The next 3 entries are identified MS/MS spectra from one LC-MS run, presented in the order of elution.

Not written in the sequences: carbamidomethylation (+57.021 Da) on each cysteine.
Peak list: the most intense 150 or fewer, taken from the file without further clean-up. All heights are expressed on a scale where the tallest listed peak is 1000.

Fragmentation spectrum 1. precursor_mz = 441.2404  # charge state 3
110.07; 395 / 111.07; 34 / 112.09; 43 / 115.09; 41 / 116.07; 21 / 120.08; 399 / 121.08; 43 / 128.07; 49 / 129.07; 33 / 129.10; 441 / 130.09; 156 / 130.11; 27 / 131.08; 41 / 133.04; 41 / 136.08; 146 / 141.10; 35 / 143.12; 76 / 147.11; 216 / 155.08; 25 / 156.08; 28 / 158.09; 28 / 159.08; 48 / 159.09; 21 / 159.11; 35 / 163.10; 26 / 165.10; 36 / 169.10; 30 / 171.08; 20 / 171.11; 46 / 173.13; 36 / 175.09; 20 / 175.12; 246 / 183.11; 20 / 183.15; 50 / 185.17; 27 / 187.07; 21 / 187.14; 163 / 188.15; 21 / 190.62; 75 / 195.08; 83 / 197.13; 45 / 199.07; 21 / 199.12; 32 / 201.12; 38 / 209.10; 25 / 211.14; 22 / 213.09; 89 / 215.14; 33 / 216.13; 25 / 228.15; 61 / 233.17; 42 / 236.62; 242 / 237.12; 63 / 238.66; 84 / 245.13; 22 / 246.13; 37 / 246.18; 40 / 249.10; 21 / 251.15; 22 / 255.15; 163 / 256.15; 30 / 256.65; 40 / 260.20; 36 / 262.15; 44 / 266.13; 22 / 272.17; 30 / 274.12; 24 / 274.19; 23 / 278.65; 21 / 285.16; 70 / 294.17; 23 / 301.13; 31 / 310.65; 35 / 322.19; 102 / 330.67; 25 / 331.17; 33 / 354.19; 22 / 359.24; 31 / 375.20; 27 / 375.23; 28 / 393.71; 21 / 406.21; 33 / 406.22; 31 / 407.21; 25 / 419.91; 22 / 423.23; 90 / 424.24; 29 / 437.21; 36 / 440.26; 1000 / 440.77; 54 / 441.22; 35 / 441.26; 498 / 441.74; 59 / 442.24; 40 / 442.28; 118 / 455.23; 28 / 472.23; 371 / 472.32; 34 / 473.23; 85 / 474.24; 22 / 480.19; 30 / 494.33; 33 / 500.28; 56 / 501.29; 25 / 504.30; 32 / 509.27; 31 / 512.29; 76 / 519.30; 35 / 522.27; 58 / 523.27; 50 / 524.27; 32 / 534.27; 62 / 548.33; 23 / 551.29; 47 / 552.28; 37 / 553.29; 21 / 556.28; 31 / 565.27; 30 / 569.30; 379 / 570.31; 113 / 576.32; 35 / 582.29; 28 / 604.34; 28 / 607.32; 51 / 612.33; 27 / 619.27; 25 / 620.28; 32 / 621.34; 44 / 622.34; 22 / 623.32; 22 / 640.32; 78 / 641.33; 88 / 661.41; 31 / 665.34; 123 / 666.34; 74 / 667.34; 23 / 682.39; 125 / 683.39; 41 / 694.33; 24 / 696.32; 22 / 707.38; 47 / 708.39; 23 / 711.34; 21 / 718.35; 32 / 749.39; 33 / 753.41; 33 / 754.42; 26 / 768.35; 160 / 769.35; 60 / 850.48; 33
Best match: RAPM(ox)PALPPAER (prob. 0.99)
Calculated mass: 1320.6972 Da
Matched intensity: 22%
Precursor neutral mass: 1320.699 Da
Stretches of unproven order: R1-A2, P5-A6, A10-E11
Fragment assignments:
- imm. R-NH3, 112.09
- y1-NH3, 158.09
- b3^2+, 163.10
- y1, 175.12
- b2, 228.15
- b4^2+, 236.62
- b4^2+ 13C, 237.12
- y5^2+, 285.16
- y3, 375.20
- precursor-CH4SO^3+, 419.91
- y4-NH3, 455.23
- b4, 472.23
- b4 13C, 473.23
- b4 13C2, 474.24
- y5-H2O, 551.29
- y5-NH3, 552.28
- y5, 569.30
- y5 13C, 570.31
- b6-CH4SO, 576.32
- a6, 612.33
- PM(ox)PALP internal, 623.32
- b6, 640.32
- y6, 682.39
- y6 13C, 683.39
- b7, 753.41
- y8, 850.48

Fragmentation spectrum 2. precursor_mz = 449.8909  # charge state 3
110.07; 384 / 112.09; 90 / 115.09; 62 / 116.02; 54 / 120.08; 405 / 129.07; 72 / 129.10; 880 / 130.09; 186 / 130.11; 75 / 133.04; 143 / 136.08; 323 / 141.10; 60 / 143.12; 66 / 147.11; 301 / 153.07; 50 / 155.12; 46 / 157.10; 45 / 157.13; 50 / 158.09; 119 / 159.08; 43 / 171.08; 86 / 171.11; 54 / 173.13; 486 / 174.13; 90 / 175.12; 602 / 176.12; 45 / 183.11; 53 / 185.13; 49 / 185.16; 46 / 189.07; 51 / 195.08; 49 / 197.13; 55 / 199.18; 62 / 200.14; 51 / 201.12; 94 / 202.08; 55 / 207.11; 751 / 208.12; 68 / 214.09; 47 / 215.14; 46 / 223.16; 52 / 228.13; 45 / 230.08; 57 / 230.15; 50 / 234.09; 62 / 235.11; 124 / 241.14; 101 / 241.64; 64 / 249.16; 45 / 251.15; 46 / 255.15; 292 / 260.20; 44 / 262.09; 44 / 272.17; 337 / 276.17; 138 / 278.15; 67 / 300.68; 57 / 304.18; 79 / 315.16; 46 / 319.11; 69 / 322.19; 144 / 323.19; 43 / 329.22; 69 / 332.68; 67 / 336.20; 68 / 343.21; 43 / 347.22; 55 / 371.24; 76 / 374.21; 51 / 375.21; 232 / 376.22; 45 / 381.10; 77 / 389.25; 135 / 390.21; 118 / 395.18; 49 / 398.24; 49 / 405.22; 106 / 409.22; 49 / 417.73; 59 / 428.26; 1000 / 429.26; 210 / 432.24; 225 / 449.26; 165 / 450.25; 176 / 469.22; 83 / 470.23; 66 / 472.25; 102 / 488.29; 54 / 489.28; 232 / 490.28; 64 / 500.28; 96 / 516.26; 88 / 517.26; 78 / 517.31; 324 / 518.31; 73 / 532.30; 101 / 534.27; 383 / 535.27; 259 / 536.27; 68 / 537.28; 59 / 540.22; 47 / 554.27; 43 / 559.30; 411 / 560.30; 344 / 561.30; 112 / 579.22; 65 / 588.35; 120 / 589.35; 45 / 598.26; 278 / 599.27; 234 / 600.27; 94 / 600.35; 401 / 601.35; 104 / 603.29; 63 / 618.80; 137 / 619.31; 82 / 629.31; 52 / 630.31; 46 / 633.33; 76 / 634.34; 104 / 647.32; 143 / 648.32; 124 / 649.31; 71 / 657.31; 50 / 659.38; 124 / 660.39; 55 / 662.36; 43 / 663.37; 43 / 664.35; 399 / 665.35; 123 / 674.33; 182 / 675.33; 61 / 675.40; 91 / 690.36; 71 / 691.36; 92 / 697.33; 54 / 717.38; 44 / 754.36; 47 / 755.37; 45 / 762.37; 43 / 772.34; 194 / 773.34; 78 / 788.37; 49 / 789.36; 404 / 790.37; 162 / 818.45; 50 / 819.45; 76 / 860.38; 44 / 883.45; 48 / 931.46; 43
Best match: RFAGQNDMGVPR (prob. 0.99)
Calculated mass: 1346.6514 Da
Matched intensity: 31%
Precursor neutral mass: 1346.651 Da
Stretches of unproven order: R1-F2
Fragment assignments:
- imm. R-NH3, 112.09
- imm. F, 120.08
- y1-NH3, 158.09
- y1, 175.12
- y1 13C, 176.12
- y2-NH3, 255.15
- y2, 272.17
- b2, 304.18
- a3, 347.22
- y3, 371.24
- b3, 375.21
- b3 13C, 376.22
- b7^2+, 395.18
- y4, 428.26
- y4 13C, 429.26
- b4, 432.24
- a5, 532.30
- y5, 559.30
- b5, 560.30
- b5 13C, 561.30
- b6-NH3, 657.31
- b6, 674.33
- b6 13C, 675.33
- b7-NH3, 772.34
- b7-NH3 13C, 773.34
- y7, 788.37
- b7, 789.36
- b7 13C, 790.37
Likely also present: KTVCTGVEM(ox)FR [z=3] - b2 230.15, y2 322.19, b3 329.22, y3 469.22, y4 598.26, b6 647.32, y6 754.36

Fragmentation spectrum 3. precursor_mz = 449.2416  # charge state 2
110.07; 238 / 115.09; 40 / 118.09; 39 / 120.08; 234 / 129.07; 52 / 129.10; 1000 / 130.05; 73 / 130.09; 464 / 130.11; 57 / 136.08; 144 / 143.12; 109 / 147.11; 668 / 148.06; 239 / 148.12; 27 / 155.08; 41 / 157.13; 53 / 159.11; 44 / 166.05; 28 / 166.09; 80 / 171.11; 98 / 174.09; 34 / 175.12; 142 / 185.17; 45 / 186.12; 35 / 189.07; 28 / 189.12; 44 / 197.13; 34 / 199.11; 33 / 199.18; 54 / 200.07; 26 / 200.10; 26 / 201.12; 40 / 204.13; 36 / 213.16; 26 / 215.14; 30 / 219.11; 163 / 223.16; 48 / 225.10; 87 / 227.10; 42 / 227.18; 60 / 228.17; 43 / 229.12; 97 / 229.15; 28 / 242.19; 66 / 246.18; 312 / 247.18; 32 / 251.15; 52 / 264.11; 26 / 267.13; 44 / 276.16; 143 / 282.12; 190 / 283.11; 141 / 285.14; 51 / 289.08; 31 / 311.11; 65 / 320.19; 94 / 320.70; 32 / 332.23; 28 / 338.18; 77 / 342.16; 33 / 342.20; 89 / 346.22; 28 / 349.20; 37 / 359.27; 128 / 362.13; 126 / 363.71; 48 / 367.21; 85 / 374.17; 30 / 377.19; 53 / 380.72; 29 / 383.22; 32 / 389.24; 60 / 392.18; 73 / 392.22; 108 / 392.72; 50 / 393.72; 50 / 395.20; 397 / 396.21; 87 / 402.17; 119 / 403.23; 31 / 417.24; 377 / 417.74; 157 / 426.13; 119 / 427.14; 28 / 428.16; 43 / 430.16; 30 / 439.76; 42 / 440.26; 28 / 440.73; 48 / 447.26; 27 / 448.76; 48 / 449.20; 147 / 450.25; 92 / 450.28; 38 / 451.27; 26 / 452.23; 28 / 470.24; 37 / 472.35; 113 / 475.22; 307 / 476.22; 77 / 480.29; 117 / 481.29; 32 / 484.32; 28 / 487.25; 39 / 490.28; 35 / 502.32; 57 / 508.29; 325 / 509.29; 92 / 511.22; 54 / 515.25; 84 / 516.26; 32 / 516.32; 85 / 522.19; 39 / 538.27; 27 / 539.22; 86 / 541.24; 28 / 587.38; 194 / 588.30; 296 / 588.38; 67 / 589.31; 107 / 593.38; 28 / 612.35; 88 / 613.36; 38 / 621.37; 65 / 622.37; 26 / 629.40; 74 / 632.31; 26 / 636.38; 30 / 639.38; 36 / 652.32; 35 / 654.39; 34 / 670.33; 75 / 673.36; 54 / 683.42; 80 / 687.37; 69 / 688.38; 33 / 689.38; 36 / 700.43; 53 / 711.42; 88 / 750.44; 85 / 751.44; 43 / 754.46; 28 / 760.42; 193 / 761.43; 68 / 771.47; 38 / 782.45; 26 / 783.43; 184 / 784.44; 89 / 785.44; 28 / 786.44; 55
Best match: M(ox)YDIIVK (prob. 0.99)
Calculated mass: 896.4677 Da
Matched intensity: 43%
Precursor neutral mass: 896.469 Da
Stretches of unproven order: none
Fragment assignments:
- y1-H2O, 129.10
- y1-NH3, 130.09
- y1-H2O 13C, 130.11
- imm. Y, 136.08
- y1, 147.11
- y1 13C, 148.12
- y2-H2O, 228.17
- y2-NH3, 229.15
- y2, 246.18
- y2 13C, 247.18
- a2, 283.11
- b2, 311.11
- DII internal, 342.20
- y3, 359.27
- b3-CH4SO, 362.13
- y6-NH3^2+, 367.21
- YDI internal, 392.18
- precursor-CH4SO^2+, 417.24
- precursor-CH4SO^2+ 13C, 417.74
- b3, 426.13
- b3 13C, 427.14
- precursor-NH3^2+, 440.73
- y4, 472.35
- b4-CH4SO, 475.22
- b4-CH4SO 13C, 476.22
- a4, 511.22
- b4, 539.22
- y5, 587.38
- b5-CH4SO, 588.30
- y5 13C, 588.38
- b5-CH4SO 13C, 589.31
- b6-CH4SO, 687.37
- b6-CH4SO 13C, 688.38
- y6, 750.44
- y6 13C, 751.44

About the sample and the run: The digest was prepared with trypsin. Instrument and fragmentation method: Orbitrap Exploris 480, HCD.